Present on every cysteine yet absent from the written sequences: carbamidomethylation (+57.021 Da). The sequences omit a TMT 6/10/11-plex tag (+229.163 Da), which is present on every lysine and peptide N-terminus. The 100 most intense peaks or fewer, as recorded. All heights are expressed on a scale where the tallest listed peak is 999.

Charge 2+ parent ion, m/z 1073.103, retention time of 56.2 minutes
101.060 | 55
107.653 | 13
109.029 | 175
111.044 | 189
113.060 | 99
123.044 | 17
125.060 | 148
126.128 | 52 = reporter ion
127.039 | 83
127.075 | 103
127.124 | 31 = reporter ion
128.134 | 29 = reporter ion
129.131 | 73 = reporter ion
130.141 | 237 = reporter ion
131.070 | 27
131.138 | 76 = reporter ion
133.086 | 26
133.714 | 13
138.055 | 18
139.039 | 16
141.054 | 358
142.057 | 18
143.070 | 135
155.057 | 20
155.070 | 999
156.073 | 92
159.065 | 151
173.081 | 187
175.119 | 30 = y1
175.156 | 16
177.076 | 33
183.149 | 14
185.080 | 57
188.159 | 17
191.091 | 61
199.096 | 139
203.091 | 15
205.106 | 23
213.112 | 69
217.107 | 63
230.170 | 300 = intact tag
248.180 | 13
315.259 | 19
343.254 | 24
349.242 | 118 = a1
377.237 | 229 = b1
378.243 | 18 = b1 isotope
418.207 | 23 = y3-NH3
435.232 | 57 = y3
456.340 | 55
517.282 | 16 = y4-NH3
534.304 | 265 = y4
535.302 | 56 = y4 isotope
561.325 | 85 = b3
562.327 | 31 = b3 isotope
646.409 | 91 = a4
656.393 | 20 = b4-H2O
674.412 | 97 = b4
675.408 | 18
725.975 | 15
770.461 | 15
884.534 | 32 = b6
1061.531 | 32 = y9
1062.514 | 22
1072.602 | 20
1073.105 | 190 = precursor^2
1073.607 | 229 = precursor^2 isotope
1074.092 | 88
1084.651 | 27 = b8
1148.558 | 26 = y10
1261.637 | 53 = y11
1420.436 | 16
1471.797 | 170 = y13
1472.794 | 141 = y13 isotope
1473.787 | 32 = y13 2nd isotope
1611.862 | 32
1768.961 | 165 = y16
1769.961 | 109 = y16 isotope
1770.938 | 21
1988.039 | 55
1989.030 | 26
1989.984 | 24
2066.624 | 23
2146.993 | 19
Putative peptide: FPSLPILSPALMDVPYR
Certainty: 0.99
Formula: C99[13C]4H162N21[15N]O25S; Monoisotopic mass: 2144.1907 Da; From protein: Glycogen debranching enzyme (AGL, P35573)

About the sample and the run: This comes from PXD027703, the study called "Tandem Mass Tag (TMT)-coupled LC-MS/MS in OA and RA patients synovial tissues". The specimen is from Homo sapiens. The peptides result from digestion with trypsin. Tandem mass spectra were obtained on Q Exactive by means of HCD fragmentation.